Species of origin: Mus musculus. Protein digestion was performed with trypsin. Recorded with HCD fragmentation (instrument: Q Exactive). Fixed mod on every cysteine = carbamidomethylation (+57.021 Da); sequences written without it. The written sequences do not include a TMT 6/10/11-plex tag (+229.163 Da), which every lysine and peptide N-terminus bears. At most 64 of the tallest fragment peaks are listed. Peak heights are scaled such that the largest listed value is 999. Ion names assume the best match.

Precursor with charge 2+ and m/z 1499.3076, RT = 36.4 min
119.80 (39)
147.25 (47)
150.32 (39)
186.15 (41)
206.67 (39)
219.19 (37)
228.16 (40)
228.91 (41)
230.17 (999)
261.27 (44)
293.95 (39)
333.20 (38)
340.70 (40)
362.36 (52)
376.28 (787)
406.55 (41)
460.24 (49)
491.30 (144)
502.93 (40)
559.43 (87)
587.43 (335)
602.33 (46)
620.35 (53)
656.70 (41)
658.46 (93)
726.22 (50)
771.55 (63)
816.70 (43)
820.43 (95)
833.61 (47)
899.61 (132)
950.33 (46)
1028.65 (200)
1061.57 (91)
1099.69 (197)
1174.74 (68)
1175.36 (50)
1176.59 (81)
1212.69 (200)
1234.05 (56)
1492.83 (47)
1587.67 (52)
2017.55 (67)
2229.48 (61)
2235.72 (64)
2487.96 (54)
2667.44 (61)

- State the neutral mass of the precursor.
  The value is 2996.601 Da, the product of (m/z − 1.00728) and 2.

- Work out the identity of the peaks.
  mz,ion
376.28,y1 +K
491.30,y2 +D
620.35,y3 +E
820.43,y5 +AE
1061.57,y7 +LQ
1176.59,y8 +D
587.43,b1 +K
658.46,b2 +A
771.55,b3 +L
899.61,b4 +Q
1028.65,b5 +E
1099.69,b6 +A
602.33,y3-H2O
559.43,a1
230.17,whole tag

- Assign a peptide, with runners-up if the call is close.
  - KALQEAHQQTLDDLQAEEDK 99%

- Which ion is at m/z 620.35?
  Ion: y3. m/z: 620.35. Corresponds to the last 3 residues (EDK), charge 1+.

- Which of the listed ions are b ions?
  b1, b2, b3, b4, b5 and b6.

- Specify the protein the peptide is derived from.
  Myosin-2 (Myh2, G3UW82), residues 1004 to 1023 (not unique: other genes encoding it, 4).

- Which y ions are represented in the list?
  y1, y2, y3, y5, y7 and y8.